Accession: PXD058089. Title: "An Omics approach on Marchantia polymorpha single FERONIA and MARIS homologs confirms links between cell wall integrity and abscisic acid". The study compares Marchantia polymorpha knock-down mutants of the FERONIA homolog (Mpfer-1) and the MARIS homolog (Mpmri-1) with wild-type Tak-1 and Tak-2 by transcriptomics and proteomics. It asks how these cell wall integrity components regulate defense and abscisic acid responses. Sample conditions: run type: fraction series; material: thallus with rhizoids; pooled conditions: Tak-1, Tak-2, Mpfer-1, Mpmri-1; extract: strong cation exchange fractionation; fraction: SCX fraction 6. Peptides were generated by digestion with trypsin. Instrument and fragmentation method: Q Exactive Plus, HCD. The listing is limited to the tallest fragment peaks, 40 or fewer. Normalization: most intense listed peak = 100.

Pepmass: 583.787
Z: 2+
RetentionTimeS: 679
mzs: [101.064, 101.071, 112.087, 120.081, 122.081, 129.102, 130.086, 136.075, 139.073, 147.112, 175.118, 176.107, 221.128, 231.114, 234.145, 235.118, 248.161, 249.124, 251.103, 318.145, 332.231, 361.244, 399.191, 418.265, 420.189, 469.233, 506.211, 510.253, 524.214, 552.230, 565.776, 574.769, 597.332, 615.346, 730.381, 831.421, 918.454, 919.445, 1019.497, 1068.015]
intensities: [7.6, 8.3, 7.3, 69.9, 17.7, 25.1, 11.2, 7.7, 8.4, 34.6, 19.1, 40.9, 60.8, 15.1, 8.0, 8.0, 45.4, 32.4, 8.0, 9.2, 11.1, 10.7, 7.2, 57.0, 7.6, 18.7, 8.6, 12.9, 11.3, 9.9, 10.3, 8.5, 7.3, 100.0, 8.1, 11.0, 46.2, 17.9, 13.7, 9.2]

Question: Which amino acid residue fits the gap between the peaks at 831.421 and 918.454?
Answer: The match is serine (S): gap 87.033, residue mass 87.032.

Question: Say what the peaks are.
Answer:
147.112 y1 +K
332.231 y3 +GK
615.346 y6 +PGE
730.381 y7 +D
831.421 y8 +T
918.454 y9 +S
1019.497 y10 +T
510.253 y10²⁺
249.124 b2 +FT
552.230 b5 +STD
129.102 y1-H2O
130.086 y1-NH3
597.332 y6-H2O
231.114 b2-H2O
318.145 b3-H2O
221.128 a2
120.081 imm(F)

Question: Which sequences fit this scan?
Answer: FTSTDPGEGKK 99%

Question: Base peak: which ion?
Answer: The peak at m/z 615.346 is assigned to y6, which represents the last 6 residues (PGEGKK), charge 1+.